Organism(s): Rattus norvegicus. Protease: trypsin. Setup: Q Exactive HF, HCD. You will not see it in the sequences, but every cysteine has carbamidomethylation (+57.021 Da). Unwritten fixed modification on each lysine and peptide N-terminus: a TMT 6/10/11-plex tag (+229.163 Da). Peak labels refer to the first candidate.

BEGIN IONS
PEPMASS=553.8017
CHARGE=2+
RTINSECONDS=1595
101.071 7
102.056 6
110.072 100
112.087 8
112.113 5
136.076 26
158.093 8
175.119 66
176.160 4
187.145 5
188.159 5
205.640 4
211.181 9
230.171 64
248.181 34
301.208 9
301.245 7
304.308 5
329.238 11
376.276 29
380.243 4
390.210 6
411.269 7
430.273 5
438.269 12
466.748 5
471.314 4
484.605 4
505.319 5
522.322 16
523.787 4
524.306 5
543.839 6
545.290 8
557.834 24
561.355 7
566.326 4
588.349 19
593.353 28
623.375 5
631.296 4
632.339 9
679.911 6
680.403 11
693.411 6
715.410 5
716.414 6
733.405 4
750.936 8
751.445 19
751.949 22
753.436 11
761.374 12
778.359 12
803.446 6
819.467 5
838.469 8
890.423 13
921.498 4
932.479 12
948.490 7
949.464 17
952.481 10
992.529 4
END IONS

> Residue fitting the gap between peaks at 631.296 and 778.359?
Observed 147.063, residue mass 147.068, matched to phenylalanine (F).

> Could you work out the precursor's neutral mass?
1105.589 Da, from (m/z − 1.00728) × 2.

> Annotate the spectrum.
110.072 = imm. H, 175.119 = y(1), 230.171 = whole tag, 932.479 = b(6), 778.359 = y(6), 329.238 = b(1), 680.403 = b(4), 545.290 = prec-NH3^2, 112.087 = imm. R-NH3, 158.093 = y(1)-NH3, 301.245 = a(1), 466.748 = b(6)^2, 623.375 = b(3), 631.296 = y(5)

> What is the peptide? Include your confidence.
1) VFFGHDR (good, 95%)

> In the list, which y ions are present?
y1, y5 and y6.